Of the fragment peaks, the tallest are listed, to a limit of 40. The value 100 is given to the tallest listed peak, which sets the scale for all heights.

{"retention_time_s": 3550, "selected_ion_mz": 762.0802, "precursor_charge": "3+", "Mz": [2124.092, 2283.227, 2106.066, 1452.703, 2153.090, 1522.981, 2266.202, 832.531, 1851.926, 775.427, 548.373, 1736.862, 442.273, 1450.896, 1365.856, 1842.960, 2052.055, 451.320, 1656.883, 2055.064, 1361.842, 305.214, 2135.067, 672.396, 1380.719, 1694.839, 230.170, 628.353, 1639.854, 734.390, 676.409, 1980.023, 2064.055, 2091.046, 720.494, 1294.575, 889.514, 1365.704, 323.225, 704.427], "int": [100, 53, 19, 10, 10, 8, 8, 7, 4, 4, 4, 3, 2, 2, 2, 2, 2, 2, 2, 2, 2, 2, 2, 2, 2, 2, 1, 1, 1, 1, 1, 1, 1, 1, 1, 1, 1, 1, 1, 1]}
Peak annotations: 451.32 -> y1 +K(+304.21); 548.37 -> y2 +P; 832.53 -> y5 +AGR; 1656.88 -> y12; 1842.96 -> y13 +W; 442.27 -> b1 +(+304.21)-H; 628.35 -> b2 +W; 1452.70 -> b9; 1736.86 -> b12 +AGR; 1639.85 -> y12-NH3; 305.21 -> tag ion
Match: (+304.21)-HWPFMVVNDAGRPK(+304.21), carrying a sodium ion in place of a proton (+21.982 Da) at an undetermined site
Estimated probability: 40%
Other possibilities: something unlisted [60%]

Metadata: The material is from Rattus norvegicus. Recorded for this sample: material: hippocampus; time: aged (70 weeks old at start); tmt mix: ethanol gavage and water gavage rats; fraction: 21. Enzymatic digestion was performed using trypsin. The peptides were measured on Q Exactive HF.